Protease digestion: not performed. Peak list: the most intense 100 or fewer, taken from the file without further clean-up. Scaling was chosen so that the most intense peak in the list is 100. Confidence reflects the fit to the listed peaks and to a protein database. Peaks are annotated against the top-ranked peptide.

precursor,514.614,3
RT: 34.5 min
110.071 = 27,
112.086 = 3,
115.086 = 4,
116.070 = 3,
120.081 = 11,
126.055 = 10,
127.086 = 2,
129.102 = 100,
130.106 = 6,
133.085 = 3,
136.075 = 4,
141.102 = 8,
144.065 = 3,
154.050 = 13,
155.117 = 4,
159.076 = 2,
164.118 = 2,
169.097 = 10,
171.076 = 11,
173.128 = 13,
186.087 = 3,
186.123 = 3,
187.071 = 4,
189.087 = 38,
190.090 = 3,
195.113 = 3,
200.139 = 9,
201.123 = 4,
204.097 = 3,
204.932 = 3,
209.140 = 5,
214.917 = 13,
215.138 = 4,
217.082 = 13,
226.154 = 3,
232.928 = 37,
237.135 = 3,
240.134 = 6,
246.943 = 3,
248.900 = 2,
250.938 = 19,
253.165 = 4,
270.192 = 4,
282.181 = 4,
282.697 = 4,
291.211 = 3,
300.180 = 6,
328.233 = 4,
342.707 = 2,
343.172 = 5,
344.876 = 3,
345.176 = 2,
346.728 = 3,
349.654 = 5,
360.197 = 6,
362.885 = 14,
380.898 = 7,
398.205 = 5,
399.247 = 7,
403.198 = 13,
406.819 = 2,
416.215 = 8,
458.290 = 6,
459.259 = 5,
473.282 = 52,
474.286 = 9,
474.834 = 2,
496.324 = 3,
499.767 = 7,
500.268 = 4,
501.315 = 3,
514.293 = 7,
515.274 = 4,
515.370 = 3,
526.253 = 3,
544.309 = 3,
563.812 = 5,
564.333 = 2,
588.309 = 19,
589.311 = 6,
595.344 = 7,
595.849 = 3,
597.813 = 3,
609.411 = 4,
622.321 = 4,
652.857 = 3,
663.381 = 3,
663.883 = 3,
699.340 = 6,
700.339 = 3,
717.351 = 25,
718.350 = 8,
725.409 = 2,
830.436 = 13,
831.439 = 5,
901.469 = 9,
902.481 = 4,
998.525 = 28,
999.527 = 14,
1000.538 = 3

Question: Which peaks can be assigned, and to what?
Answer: 204.10 y2 +QG | 360.20 y3 +R | 473.28 y4 +L | 588.31 y5 +D | 717.35 y6 +E | 830.44 y7 +L | 901.47 y8 +A | 998.53 y9 +P | 499.77 y9++ | 563.81 y10++ +K | 663.38 y12++ +KA | 217.08 b2 +SE | 345.18 b3 +K | 416.22 b4 +A | 544.31 b5 +K | 186.09 y2-H2O | 187.07 y2-NH3 | 343.17 y3-NH3 | 699.34 y6-H2O | 398.21 b4-H2O | 189.09 a2 | 282.18 internal PAL | 328.23 internal KAK | 526.25 internal PALED | 112.09 Imm-R-NH3 | 190.09 a2 13C | 474.29 y4 13C | 500.27 y9++ 13C | 589.31 y5 13C | 663.88 y12++ 13C | 700.34 y6-H2O 13C | 718.35 y6 13C | 831.44 y7 13C | 999.53 y9 13C | 1000.54 y9 13C2

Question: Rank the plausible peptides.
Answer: SEKAKPALEDLRQG (prob. 99%)

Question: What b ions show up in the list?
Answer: b2, b3, b4 and b5.